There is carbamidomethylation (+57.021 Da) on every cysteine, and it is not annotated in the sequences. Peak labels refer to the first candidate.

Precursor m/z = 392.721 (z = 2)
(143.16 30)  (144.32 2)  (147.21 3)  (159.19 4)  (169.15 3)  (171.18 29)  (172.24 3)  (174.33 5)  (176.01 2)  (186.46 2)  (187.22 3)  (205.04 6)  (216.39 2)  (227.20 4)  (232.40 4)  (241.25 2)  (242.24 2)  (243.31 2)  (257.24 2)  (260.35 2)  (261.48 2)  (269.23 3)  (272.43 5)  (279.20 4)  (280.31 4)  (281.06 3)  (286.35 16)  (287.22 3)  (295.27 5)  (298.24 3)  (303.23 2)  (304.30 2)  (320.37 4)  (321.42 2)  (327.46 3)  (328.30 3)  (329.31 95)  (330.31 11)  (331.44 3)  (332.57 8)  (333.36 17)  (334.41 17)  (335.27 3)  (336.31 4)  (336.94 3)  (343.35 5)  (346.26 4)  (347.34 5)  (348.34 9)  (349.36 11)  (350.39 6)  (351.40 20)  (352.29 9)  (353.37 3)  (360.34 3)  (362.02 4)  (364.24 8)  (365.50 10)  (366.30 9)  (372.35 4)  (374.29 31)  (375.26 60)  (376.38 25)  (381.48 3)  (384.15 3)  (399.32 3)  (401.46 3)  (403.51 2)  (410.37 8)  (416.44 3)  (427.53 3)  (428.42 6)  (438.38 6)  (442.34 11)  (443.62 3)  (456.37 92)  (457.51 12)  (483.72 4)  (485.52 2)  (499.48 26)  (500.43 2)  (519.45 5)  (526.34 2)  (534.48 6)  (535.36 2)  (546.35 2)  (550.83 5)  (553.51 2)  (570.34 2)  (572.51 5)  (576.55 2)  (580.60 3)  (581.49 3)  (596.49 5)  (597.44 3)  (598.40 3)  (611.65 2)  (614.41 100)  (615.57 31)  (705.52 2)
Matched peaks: 329.31 -> y3, 442.34 -> y4, 499.48 -> y5, 614.41 -> y6, 364.24 -> y7²⁺, 171.18 -> b2, 286.35 -> b3, 343.35 -> b4, 456.37 -> b5, 438.38 -> b5-H2O, 143.16 -> a2, 457.51 -> b5 M+1, 500.43 -> y5 M+1, 615.57 -> y6 M+1
Peptide call: GLDGLPGR
Confidence in the match: 50%
Also possible: GIDGLPGR (confidence 50%)
The sequence fits with Ile and with Leu.
Observed mass: 783.427 Da

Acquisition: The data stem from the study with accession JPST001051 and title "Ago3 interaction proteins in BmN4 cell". The specimen is from Bombyx mori. The peptides come from proteins digested with trypsin. Instrument used: LTQ Orbitrap Velos. Fragmentation used: CID. Fragment m/z values are accurate only to about 0.5.